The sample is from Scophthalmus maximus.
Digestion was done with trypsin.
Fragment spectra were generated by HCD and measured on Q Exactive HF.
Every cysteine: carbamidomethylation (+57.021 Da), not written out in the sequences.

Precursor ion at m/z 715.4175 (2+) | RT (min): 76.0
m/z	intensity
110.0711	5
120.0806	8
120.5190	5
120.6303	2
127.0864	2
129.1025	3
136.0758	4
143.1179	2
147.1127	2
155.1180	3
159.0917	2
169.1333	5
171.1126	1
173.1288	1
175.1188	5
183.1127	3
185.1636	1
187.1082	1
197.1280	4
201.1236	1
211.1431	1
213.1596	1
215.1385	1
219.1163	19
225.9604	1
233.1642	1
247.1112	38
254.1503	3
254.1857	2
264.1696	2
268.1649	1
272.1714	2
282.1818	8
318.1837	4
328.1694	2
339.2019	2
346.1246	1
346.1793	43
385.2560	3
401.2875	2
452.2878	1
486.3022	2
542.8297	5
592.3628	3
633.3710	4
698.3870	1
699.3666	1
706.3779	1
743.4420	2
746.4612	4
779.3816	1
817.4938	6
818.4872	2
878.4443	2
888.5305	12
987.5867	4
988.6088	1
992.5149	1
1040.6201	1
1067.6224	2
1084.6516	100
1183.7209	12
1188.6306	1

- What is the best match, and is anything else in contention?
  M(+15.99)VVPVAALFTPLR - 0.99

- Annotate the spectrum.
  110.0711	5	none
120.0806	8	imm(F)
120.5190	5	none
120.6303	2	none
127.0864	2	none
129.1025	3	none
136.0758	4	none
143.1179	2	VA-CO internal
147.1127	2	none
155.1180	3	none
159.0917	2	none
169.1333	5	VP-CO internal
171.1126	1	VA internal
173.1288	1	none
175.1188	5	y1
183.1127	3	b2-CH4SO
185.1636	1	none
187.1082	1	none
197.1280	4	VP internal
201.1236	1	none
211.1431	1	PL internal
213.1596	1	none
215.1385	1	none
219.1163	19	a2
225.9604	1	none
233.1642	1	none
247.1112	38	b2
254.1503	3	none
254.1857	2	none
264.1696	2	none
268.1649	1	PVA internal
272.1714	2	none
282.1818	8	b3-CH4SO
318.1837	4	a3
328.1694	2	b3-H2O
339.2019	2	PVAA internal
346.1246	1	none
346.1793	43	b3
385.2560	3	y3
401.2875	2	none
452.2878	1	PVAAL internal
486.3022	2	y4
542.8297	5	y10 2+
592.3628	3	y11 2+
633.3710	4	y5
698.3870	1	none
699.3666	1	none
706.3779	1	none
743.4420	2	none
746.4612	4	y6
779.3816	1	none
817.4938	6	y7
818.4872	2	none
878.4443	2	none
888.5305	12	y8
987.5867	4	none
988.6088	1	none
992.5149	1	none
1040.6201	1	none
1067.6224	2	y10-NH3
1084.6516	100	y10
1183.7209	12	y11
1188.6306	1	none

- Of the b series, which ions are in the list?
  b2 and b3.

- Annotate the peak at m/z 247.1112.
  The peak at m/z 247.1112 is assigned to b2, which represents the first 2 residues (MV), charge 1+.